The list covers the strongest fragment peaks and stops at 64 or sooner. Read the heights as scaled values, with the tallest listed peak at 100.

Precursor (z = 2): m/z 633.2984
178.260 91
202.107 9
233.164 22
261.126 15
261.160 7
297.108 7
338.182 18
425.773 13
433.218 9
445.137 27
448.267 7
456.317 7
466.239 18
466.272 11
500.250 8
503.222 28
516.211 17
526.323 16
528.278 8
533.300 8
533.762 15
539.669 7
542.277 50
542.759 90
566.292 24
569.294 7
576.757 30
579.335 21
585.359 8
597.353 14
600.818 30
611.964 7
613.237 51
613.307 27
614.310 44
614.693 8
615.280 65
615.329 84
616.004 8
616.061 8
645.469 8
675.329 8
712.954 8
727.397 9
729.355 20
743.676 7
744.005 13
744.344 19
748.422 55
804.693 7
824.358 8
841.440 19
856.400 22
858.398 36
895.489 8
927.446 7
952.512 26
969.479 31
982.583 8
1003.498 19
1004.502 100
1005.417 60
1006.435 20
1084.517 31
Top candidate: IFM[+15.9949]EYRLDY (prob. 99%)
Modified residues: oxidation on M3 | Chemical formula: C59H84N12O17S | Calculated mass: 1264.5798 Da | Error: +1.9 ppm | Share of listed intensity explained: 23% | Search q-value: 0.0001 | Species: Homo sapiens | Stretches of unproven order: none
What each peak is: a(2) at 233.164, b(2) at 261.160, y(2) at 297.108, y(7)(2+) at 503.222, b(8)(2+) at 542.759, y(4) at 566.292, y(8)(2+) at 576.757, y(5) at 729.355, b(6) at 856.400, y(6) at 858.398, b(7) at 969.479, b(8) at 1084.517

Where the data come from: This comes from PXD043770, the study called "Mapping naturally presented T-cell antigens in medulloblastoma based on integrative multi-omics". Derived from Homo sapiens. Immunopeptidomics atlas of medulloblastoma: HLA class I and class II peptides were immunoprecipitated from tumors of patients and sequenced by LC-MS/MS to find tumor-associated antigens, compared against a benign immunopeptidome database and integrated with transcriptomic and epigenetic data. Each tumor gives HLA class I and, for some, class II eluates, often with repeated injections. Recorded for this sample: material: brain tumor tissue; clinical group: medulloblastoma; extract: HLA class I immunoprecipitation (W6/32). No protease was added before measurement. The fragmentation method was CID, and the measurements were made on Orbitrap Fusion Lumos.